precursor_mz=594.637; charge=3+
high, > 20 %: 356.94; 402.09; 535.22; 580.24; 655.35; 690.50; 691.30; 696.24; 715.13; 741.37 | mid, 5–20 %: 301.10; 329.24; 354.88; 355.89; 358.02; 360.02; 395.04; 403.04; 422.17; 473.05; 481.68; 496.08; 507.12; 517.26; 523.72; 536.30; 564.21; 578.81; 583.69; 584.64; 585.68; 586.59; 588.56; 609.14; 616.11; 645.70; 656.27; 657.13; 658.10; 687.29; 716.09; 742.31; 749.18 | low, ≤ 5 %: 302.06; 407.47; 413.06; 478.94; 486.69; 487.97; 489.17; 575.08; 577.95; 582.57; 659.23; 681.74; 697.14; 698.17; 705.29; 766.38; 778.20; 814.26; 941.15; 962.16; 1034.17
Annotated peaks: 301.10: y3 +PGK, 402.09: y4 +T, 473.05: y5 +A, 749.18: y7 +YI, 478.94: b4, 705.29: b6 +LI, 481.68: b9(2+) +AN[Deamidated]A, 517.26: b10(2+) +A, 655.35: b12(2+) +YI, 691.30: b13(2+) +A, 741.37: b14(2+) +T, 687.29: b6-H2O, 564.21: a5, 403.04: y4+i
Ranked matches: {"YADELIAN[Deamidated]AAYIATPGK": "85%"}
Mods: deamidation on N8
Chemical formula: C81H124N18O27
Bond coverage: 7 of 16
Order not shown by the fragments: Y1-E4, A7-A9, Y11-I12, P15-K17

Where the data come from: The digesting enzyme was trypsin. Fragmentation method: CID. Low-resolution MS/MS; allow 0.5 m/z on fragment masses.